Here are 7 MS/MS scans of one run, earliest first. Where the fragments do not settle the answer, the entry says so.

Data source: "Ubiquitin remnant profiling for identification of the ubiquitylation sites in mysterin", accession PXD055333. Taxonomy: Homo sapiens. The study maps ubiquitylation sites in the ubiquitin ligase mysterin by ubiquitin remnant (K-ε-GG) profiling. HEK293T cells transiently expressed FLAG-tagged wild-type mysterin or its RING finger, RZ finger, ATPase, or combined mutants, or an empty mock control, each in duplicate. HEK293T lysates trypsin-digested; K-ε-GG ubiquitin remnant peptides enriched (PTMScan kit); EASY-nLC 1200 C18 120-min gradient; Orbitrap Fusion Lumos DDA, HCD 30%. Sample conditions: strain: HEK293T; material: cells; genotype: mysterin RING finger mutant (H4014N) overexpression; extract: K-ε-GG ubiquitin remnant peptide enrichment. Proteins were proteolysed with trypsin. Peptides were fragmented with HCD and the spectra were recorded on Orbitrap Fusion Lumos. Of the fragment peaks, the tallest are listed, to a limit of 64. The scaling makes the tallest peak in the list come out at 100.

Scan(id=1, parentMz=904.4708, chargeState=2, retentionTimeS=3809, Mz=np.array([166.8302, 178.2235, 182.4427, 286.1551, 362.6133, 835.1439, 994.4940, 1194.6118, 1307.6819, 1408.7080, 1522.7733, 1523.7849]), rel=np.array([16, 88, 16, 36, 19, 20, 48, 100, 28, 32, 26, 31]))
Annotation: {"994.4940": "y7", "1194.6118": "y9 +SI", "1307.6819": "y10 +L", "1522.7733": "y12 +NT", "286.1551": "b2 +VW", "1523.7849": "y12 iso1"}
Top hit: VWNTLSIK(+114.04)NNYDVK, probability 80%; else VWNTLSIKNNYDVK(+114.04), probability 10%
From protein: Gem-associated protein 5 (GEMIN5, Q8TEQ6); Location: 406-419; Protein's organism: Homo sapiens

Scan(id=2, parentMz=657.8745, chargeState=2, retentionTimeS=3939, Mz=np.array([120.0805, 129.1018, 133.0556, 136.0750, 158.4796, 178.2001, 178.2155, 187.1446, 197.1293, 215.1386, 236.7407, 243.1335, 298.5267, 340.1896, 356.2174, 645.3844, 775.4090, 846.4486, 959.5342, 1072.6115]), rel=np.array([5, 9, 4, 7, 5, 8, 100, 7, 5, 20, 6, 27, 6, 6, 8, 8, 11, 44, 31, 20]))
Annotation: {"775.4090": "y5", "846.4486": "y6 +A", "959.5342": "y7 +L", "1072.6115": "y8 +L", "243.1335": "b2 +EL", "356.2174": "b3 +L", "129.1018": "y1-H2O", "215.1386": "a2"}
Top hit: ELLLAEK(+114.04)WAK, probability 85%; else another sequence or form, probability 15%
Backbone bonds with an ion: 4 of 9; From protein: Cytosolic phospholipase A2 (PLA2G4A, P47712); Location: 589-598; Protein's organism: Homo sapiens

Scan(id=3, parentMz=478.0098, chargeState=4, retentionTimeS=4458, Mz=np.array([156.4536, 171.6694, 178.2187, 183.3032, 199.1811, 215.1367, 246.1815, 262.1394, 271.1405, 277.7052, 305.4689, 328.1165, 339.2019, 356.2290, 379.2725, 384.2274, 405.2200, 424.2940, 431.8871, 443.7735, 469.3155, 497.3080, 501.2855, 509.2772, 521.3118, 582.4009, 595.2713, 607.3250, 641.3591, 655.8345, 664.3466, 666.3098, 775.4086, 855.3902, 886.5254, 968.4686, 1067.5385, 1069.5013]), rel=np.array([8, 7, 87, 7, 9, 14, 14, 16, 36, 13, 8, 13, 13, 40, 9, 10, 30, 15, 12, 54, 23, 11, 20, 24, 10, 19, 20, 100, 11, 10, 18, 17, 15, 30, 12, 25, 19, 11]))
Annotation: {"262.1394": "y2 +DK", "595.2713": "y5 +GFE", "666.3098": "y6 +A", "664.3466": "y12++", "356.2290": "b2 +LK(+114.04)", "509.2772": "b8++", "655.8345": "y12-NH3++", "339.2019": "b2-NH3"}
Top hit: LK(+114.04)PEGLHQLLAGFEDK, probability 90%
Backbone bonds with an ion: 6 of 15; From protein: Inosine triphosphate pyrophosphatase (ITPA, Q9BY32); Location: 95-110; Protein's organism: Homo sapiens

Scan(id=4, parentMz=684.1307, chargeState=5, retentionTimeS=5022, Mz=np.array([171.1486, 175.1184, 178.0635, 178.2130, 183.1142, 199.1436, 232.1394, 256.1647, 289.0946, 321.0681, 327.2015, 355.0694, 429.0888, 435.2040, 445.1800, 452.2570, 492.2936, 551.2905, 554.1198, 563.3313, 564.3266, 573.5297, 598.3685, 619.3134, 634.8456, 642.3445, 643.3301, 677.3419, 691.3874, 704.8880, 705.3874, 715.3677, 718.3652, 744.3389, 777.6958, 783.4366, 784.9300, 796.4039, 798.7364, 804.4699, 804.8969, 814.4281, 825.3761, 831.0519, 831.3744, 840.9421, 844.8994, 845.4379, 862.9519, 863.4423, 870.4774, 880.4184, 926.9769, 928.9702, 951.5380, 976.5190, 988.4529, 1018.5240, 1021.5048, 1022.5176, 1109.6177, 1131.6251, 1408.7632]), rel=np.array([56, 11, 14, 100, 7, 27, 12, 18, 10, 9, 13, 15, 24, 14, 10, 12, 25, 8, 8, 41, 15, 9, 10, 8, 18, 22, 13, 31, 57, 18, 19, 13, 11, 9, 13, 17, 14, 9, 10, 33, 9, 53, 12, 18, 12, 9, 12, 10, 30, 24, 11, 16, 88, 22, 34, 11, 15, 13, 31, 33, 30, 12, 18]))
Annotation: {"175.1184": "y1 +R", "435.2040": "y3 +EM", "677.3419": "y4 +K(+114.04)", "452.2570": "y6++ +LI", "1018.5240": "y7 +D", "1131.6251": "y8 +L", "634.8456": "y9++ +H", "691.3874": "y10++ +L", "619.3134": "y13+++ +C(+57.02)QW", "1021.5048": "y15++ +GE", "715.3677": "b7", "814.4281": "b8 +V"}
Top hit: TALKEDGVLC(+57.02)C(+57.02)QGEC(+57.02)QWLHLDLIK(+114.04)EMR, probability 90%
Backbone bonds with an ion: 12 of 26; From protein: Spermidine synthase (SRM, P19623); Location: 195-221; Protein's organism: Homo sapiens

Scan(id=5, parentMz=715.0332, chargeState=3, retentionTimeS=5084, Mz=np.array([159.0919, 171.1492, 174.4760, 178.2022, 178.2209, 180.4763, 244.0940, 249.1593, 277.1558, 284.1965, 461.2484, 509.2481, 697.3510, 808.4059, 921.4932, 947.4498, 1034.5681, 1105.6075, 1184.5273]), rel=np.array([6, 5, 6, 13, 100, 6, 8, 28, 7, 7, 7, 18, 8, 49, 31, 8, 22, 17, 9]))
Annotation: {"509.2481": "y5", "808.4059": "y7 +GK(+114.04)", "921.4932": "y8 +L", "461.2484": "y8++", "1034.5681": "y9 +I", "1105.6075": "y10 +A", "277.1558": "b2 +YL", "249.1593": "a2", "244.0940": "int(NE)", "284.1965": "int(ILG)"}
Top hit: YLNEFEELAILGK(+114.04)GGYGR, probability 90%
Backbone bonds with an ion: 6 of 17; From protein: Eukaryotic translation initiation factor 2-alpha kinase 1 (EIF2AK1, Q9BQI3); Location: 163-180; Protein's organism: Homo sapiens

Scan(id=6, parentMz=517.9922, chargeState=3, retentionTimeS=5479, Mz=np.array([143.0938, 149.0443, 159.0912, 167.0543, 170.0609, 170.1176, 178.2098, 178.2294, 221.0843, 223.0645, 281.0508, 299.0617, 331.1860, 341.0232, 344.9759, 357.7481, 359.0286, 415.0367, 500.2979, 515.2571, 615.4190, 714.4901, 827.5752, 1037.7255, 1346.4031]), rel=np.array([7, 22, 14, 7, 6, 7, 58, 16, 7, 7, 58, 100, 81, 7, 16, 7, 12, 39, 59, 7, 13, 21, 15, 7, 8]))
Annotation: {"615.4190": "y4", "714.4901": "y5 +V", "357.7481": "y5++", "827.5752": "y6 +L", "1037.7255": "y8 +PL", "515.2571": "b4", "159.0912": "imm. W"}
Top hit: WTNIPLLVK(+114.04)ILK, probability 85%; else WTNIPLLVKILK(+114.04), probability 5%
Backbone bonds with an ion: 4 of 11; From protein: Importin-9 (IPO9, Q96P70); Location: 908-919; Protein's organism: Homo sapiens

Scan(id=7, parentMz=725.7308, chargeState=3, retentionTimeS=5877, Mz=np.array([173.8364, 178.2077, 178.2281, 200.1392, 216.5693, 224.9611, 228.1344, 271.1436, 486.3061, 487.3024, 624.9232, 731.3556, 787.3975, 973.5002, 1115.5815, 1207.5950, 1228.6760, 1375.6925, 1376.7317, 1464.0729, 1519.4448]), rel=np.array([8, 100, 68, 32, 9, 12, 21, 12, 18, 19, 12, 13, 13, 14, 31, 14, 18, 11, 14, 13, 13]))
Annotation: {"731.3556": "y6", "973.5002": "y7 +K(+114.04)", "1115.5815": "y9 +AA", "1228.6760": "y10 +L", "228.1344": "b2 +NI", "200.1392": "a2"}
Top hit: NIISSTALFLAAK(+114.04)VEEQAR, probability 90%
Backbone bonds with an ion: 5 of 18; From protein: Cyclin-T2 (CCNT2, O60583); Location: 80-98; Protein's organism: Homo sapiens